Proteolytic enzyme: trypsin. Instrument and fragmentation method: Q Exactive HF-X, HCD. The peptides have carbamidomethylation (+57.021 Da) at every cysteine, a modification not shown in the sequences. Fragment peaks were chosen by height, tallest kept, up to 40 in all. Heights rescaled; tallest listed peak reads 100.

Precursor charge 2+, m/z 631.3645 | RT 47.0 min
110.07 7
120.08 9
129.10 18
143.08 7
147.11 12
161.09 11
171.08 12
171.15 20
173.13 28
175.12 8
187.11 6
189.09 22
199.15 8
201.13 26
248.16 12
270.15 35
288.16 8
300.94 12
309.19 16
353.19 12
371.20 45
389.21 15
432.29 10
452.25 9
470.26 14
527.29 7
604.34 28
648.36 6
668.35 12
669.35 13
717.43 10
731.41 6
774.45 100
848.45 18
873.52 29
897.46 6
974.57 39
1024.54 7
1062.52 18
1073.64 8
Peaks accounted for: y8 (774.45), b4-18 (371.20), y10 (974.57), b3-18 (270.15), y9 (873.52), internal TV-28 (173.13), y6 (604.34), internal TV (201.13), b2 (189.09), y1-18 (129.10), b4 (389.21), b5-18 (470.26), y1 (147.11), b2-18 (171.08), y2 (248.16), a2 (161.09), y7 (717.43), y4 (432.29), y11 (1073.64), b3 (288.16), b6-18 (527.29)
Rank 1: STVTVGLGDALTK
ID confidence: 99%
Could also be: none close
Modified residues: none
Molecular formula: C54H96N14O20
Precursor mass error: +17.4 ppm
Bonds covered: 9 of 12
From protein: Formate--tetrahydrofolate ligase (fhs, A0A2X0RNJ5)
Taxon: Brochothrix thermosphacta
Neutral mass: 1260.714 Da
Order taken from the database: S1-T2, G8-D9, A10-L11